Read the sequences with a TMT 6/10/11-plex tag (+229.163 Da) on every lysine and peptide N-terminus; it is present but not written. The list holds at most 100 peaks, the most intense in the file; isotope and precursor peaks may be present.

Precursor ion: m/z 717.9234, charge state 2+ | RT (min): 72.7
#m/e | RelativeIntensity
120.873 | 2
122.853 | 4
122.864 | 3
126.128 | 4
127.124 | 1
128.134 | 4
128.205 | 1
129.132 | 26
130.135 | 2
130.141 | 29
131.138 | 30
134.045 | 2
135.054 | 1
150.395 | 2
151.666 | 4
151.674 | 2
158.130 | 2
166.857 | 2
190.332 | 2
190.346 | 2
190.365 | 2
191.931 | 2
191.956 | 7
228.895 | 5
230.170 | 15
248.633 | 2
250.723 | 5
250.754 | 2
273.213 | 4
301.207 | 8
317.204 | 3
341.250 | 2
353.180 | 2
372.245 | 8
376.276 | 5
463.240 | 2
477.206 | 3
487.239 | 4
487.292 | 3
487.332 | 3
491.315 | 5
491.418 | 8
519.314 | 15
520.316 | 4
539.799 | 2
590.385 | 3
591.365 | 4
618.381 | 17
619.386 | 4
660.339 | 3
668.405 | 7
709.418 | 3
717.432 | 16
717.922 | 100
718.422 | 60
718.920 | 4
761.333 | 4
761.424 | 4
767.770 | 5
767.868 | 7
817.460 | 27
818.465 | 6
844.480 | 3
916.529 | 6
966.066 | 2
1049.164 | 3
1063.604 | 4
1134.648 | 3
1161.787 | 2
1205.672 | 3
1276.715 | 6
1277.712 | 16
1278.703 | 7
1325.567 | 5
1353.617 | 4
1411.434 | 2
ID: AAFVPESQK (0.99)
Modifications: only the fixed ones
Matched intensity: 67%
Backbone bonds with an ion: 6 of 8
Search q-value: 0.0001
Neutral mass: 1433.832 Da
Interpreted peaks:
376.28	y1
591.37	y3
817.46	y5
916.53	y6
1063.60	y7
301.21	b1
372.25	b2
519.31	b3
618.38	b4
844.48	b6
273.21	a1
491.32	a3
590.39	a4
717.92	precursor++
230.17	whole tag
126.13	tag reporter
127.12	tag reporter
128.13	tag reporter
129.13	tag reporter
130.14	tag reporter
130.14	tag reporter
131.14	tag reporter
520.32	b3 M+1
619.39	b4 M+1
718.42	precursor++ M+1
718.92	precursor++ M+2
818.47	y5 M+1

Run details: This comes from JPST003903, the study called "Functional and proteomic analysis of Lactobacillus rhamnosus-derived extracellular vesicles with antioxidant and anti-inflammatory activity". Organism(s): Lacticaseibacillus rhamnosus. Sample conditions: strain: BS-Pro-8 (KCTC 15876BP); material: bacterial vesicles (extracellular vesicles and cell-derived vesicles, pooled); method: TMT 6-plex, nano-LC C18, Orbitrap Exploris 480; tmt channels: extracellular vesicles and cell-derived vesicles. The sample was digested using trypsin. Peptide fragmentation: HCD.